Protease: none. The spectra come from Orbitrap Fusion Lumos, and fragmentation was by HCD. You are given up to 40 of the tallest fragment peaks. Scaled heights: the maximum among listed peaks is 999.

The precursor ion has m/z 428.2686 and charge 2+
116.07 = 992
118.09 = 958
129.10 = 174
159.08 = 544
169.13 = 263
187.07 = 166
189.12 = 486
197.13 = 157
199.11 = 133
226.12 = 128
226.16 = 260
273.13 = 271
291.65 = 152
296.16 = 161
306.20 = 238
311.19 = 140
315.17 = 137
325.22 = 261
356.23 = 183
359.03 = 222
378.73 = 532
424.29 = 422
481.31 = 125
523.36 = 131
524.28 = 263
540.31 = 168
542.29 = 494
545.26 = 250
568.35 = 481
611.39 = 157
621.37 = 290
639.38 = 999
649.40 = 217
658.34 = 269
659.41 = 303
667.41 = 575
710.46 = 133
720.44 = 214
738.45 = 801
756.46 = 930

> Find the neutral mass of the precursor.
Subtract 1.00728 from the m/z and multiply the result by 2: 854.523 Da.

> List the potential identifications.
VPKVVGSAV [very strong]

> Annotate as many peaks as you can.
118.09 = y1, 159.08 = internal SA, 169.13 = a2, 189.12 = y2, 197.13 = b2, 226.16 = internal PK, 315.17 = y4-H2O, 325.22 = b3, 378.73 = y8^2, 424.29 = b4, 481.31 = internal PKVVG, 523.36 = b5, 568.35 = internal PKVVGS, 649.40 = b7-H2O, 659.41 = y7, 667.41 = b7, 710.46 = a8, 720.44 = b8-H2O, 738.45 = b8, 756.46 = y8